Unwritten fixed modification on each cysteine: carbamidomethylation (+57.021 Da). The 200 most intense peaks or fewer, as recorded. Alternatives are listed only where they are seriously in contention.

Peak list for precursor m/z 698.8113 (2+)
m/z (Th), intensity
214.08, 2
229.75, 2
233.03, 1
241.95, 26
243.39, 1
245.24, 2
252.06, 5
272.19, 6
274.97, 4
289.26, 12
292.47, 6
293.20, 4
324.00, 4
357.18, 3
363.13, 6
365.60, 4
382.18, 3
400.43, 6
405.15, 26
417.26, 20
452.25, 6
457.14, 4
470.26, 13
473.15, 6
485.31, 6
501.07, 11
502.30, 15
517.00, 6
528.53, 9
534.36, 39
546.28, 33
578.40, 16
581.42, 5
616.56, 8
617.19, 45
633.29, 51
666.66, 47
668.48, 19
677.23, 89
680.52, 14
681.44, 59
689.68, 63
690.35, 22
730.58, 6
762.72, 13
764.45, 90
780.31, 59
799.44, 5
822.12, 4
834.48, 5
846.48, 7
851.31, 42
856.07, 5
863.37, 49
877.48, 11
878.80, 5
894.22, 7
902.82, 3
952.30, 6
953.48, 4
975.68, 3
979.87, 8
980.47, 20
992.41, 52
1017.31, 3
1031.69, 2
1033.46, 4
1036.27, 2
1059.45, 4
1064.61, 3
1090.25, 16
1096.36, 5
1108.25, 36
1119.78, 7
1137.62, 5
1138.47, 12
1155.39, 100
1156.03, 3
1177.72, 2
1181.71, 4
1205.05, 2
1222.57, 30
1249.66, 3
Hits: {"(+26.02)-SQYEVM(+15.99)AEQNR": "90%"}
Calculated monoisotopic mass: 1395.6089 Da
Backbone bonds with an ion: 9 of 10
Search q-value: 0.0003
From protein: Keratin, type I cytoskeletal 19 (KRT19, P08727)
Position in protein: 254-264
Species: Homo sapiens
Residues whose order the peaks leave open: S1-Q2
Marked peaks: a2 214.08, b2 241.95, y2-NH3 272.19, y2 289.26, b3 405.15, y3 417.26, b4 534.36, y4 546.28, y9++ 578.40, y5 617.19, b5 633.29, precursor-H2O++ 689.68, y6 764.45, b6 780.31, b7 851.31, y7 863.37, b8 980.47, y8 992.41, b9-H2O 1090.25, b9 1108.25, y9-H2O 1137.62, y9-NH3 1138.47, y9 1155.39, b10 1222.57

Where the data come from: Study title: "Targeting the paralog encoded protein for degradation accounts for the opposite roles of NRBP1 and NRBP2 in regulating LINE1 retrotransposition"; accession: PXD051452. Organism of origin: Homo sapiens. Digestion was done with trypsin. Expect fragment mass errors of up to 0.5 m/z.